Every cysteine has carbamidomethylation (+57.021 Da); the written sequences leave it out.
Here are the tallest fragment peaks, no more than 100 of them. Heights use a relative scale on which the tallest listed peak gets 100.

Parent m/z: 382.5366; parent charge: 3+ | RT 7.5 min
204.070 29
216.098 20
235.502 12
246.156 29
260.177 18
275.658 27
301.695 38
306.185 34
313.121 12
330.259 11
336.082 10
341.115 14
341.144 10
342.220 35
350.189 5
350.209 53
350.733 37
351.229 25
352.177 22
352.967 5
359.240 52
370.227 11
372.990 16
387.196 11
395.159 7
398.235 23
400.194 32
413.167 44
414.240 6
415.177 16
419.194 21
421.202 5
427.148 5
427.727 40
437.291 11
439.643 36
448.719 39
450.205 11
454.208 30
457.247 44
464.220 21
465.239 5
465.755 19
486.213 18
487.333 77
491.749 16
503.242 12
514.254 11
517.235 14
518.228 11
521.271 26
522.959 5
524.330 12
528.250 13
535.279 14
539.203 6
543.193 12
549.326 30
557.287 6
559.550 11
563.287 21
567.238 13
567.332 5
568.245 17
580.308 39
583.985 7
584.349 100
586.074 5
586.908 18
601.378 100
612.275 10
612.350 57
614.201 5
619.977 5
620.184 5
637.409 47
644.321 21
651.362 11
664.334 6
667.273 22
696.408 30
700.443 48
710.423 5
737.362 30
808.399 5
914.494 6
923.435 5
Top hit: SQDDVNKIAR [0.99]
Modified residues: none | Elemental formula: C46H80N16O18 | Theoretical neutral mass: 1144.5836 Da | Precursor mass error: +3.8 ppm | Observed mass: 1144.588 Da | Stretches of unproven order: S1-Q2, A9-R10
Explained peaks:
| m/z | ion |
|---|---|
| 246.156 | y2 |
| 359.240 | y3 |
| 487.333 | y4 |
| 601.378 | y5 |
| 700.443 | y6 |
| 350.733 | y6(2+) |
| 465.755 | y8(2+) |
| 216.098 | b2 |
| 342.220 | y3-NH3 |
| 584.349 | y5-NH3 |
| 457.247 | y8-NH3(2+) |
| 521.271 | y9-NH3(2+) |

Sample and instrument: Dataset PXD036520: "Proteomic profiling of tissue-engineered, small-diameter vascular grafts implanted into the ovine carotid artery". Organism of origin: Ovis aries. Tissue homogenised in T-PER with protease inhibitors, acetone precipitation, urea, DTT/iodoacetamide, trypsin digestion, stage-tip desalting; label-free shotgun UHPLC-MS/MS on timsTOF Pro. The sample was digested using trypsin. The mass spectrometer used for acquisition was timsTOF Pro.